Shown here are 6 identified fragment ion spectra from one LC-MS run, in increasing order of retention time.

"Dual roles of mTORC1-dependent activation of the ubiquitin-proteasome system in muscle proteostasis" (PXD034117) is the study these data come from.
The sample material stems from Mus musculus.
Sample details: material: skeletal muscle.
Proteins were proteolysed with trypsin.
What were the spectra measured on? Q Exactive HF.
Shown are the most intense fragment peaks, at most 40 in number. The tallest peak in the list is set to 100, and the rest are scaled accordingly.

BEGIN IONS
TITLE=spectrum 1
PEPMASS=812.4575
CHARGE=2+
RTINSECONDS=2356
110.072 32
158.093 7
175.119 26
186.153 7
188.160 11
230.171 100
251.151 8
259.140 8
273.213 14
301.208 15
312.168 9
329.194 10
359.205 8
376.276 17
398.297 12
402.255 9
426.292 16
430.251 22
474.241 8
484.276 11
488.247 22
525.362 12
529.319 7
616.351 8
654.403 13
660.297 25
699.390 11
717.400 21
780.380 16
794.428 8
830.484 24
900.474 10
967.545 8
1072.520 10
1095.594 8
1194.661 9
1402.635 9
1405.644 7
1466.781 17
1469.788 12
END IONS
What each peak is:
175.119 y1 +R
329.194 y3 +PG
794.428 y7
1095.594 y10 +STI
1194.661 y11 +V
301.208 b1 +[TMT6plex]-A
430.251 b2 +E
529.319 b3 +V
616.351 b4 +S
717.400 b5 +T
830.484 b6 +I
967.545 b7 +H
484.276 b7²⁺
158.093 y1-NH3
312.168 y3-NH3
699.390 b5-H2O
273.213 a1
402.255 a2
251.151 IH internal
110.072 imm. H
230.171 intact tag
Possible sequences: {"[TMT6plex]-AEVSTIHLQSPGR": "99%"}
Elemental formula: C67[13C]4H119N20[15N]O22 | Bond coverage: 9 of 12 | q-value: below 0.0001

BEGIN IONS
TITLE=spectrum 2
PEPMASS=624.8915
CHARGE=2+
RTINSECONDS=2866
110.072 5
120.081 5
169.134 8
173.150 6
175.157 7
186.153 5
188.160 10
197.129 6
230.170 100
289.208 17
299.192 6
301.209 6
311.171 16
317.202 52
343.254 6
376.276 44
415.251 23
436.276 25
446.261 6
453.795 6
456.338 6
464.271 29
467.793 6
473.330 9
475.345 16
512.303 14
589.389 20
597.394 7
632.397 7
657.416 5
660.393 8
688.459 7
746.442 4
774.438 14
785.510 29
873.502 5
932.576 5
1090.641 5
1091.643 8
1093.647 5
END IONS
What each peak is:
376.276 y1 +K[TMT6plex]
475.345 y2 +V
589.389 y3 +N
688.459 y4 +V
785.510 y5 +P
932.576 y6 +F
317.202 b1 +[TMT6plex]-S
464.271 b2 +F
660.393 b4 +PV
774.438 b5 +N
873.502 b6 +V
446.261 b2-H2O
289.208 a1
436.276 a2
632.397 a4
746.442 a5
169.134 PV-CO internal
197.129 PV internal
311.171 PVN internal
120.081 imm. F
230.170 intact tag
Possible sequences: {"[TMT6plex]-SFPVNVK[TMT6plex]": "99%"}
Elemental formula: C53[13C]8H99N11[15N]2O14 | Bond coverage: 6 of 6 | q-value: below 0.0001

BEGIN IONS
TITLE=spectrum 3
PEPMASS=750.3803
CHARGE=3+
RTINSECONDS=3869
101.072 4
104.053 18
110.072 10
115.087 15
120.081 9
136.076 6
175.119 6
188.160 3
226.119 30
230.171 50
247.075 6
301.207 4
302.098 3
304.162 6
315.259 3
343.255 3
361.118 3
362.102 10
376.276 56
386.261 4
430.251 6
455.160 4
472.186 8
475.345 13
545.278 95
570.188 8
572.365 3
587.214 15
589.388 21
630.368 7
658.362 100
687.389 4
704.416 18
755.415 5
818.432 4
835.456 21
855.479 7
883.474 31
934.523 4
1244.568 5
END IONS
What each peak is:
376.276 y1 +K[TMT6plex]
475.345 y2 +V
589.388 y3 +N
704.416 y4 +D
835.456 y5 +M
934.523 y6 +V
301.207 b1 +[TMT6plex]-A
430.251 b2 +E
545.278 b3 +D
658.362 b4 +L
755.415 b5 +P
883.474 b6 +Q
1244.568 b9 +MDD
572.365 y3-NH3
687.389 y4-NH3
818.432 y5-NH3
630.368 a4
855.479 a6
226.119 PQ internal
247.075 MD internal
302.098 DDA internal
361.118 MDN internal
362.102 MDD internal
472.186 PQMD internal
587.214 PQMDD internal
101.072 imm. Q
104.053 imm. M
230.171 intact tag
Possible sequences: {"[TMT6plex]-AEDLPQMDDAVMDNVK[TMT6plex]": "99%"}
Elemental formula: C89[13C]8H159N21[15N]2O33S2 | Bond coverage: 13 of 15 | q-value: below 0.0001

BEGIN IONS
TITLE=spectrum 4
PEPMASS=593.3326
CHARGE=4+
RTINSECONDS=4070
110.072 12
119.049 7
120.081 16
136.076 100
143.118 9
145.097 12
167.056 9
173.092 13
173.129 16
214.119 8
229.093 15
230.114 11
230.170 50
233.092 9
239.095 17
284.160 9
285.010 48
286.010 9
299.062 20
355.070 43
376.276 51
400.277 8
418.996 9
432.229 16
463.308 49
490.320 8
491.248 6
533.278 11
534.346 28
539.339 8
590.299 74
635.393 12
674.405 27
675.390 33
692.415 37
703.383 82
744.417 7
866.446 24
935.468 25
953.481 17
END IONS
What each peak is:
376.276 y1 +K[TMT6plex]
463.308 y2 +S
534.346 y3 +A
635.393 y4 +T
692.415 y5 +G
432.229 b2 +[TMT6plex]-SD
533.278 b3 +T
590.299 b4 +G
703.383 b5 +L
866.446 b6 +Y
953.481 b7 +S
674.405 y5-H2O
675.390 y5-NH3
744.417 y13-NH3²⁺
935.468 b7-H2O
145.097 TA-CO internal
173.092 TA internal
214.119 VN internal
229.093 NN internal
230.114 GTA internal
136.076 imm. Y
230.170 intact tag
Possible sequences: {"[TMT6plex]-SDTGLYSITAVNNLGTASK[TMT6plex]": "99%"}
Elemental formula: C97[13C]8H174N24[15N]2O35 | Bond coverage: 11 of 18 | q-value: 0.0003

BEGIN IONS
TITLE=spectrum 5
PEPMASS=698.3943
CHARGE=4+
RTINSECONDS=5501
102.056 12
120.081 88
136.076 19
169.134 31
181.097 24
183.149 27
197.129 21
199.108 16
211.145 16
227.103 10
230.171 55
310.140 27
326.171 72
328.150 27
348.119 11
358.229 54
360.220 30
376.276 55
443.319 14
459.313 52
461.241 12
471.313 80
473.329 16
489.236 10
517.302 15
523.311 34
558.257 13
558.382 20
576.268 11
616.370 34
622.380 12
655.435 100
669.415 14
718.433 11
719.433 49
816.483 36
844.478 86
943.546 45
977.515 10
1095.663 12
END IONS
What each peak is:
376.276 y1 +K[TMT6plex]
523.311 y2 +M[Oxidation]
622.380 y3 +V
719.433 y4 +P
360.220 y4²⁺
358.229 b1 +[TMT6plex]-Q
471.313 b2 +L
844.478 b5 +PEF
943.546 b6 +V
459.313 y2-CH4SO
558.382 y3-CH4SO
655.435 y4-CH4SO
1095.663 y8-CH4SO
443.319 a2
816.483 a5
169.134 VP-CO internal
181.097 PT-H2O internal
183.149 LP-CO internal
197.129 VP internal
199.108 PT internal
211.145 LP internal
227.103 PE internal
310.140 PTE-H2O internal
326.171 PLD internal
328.150 PTE internal
461.241 YSIP internal
489.236 PLDY internal
576.268 PLDYS internal
102.056 imm. E
120.081 imm. F
136.076 imm. Y
230.171 intact tag
Possible sequences: {"[TMT6plex]-QLPEFVPLDYSIPTEIPVM[Oxidation]K[TMT6plex]": "90%"}
Elemental formula: C125[13C]8H210N24[15N]2O36S | Bond coverage: 8 of 19 | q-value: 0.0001

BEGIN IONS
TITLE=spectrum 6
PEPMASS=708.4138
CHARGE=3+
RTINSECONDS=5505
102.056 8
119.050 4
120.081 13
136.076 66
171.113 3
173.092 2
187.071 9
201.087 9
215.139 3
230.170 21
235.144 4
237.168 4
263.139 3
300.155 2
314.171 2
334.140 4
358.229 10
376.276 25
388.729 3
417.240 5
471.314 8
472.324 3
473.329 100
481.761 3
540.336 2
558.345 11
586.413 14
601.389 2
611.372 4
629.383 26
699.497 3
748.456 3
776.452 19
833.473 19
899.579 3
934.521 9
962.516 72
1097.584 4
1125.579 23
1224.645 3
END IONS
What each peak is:
376.276 y1 +K[TMT6plex]
473.329 y2 +P
237.168 y2²⁺
586.413 y3 +L
699.497 y4 +I
899.579 y6 +AE
358.229 b1 +[TMT6plex]-Q
471.314 b2 +L
558.345 b3 +S
629.383 b4 +A
776.452 b5 +F
833.473 b6 +G
962.516 b7 +E
1125.579 b8 +Y
1224.645 b9 +V
540.336 b3-H2O
611.372 b4-H2O
601.389 a4
748.456 a5
934.521 a7
1097.584 a8
171.113 VA internal
173.092 AE-CO internal
187.071 GE internal
201.087 AE internal
235.144 YV-CO internal
263.139 YV internal
300.155 VAE internal
314.171 AEI internal
334.140 FGE internal
102.056 imm. E
120.081 imm. F
136.076 imm. Y
230.170 intact tag
Possible sequences: {"[TMT6plex]-QLSAFGEYVAEILPK[TMT6plex]": "99%"}
Elemental formula: C94[13C]8H161N19[15N]2O27 | Bond coverage: 13 of 14 | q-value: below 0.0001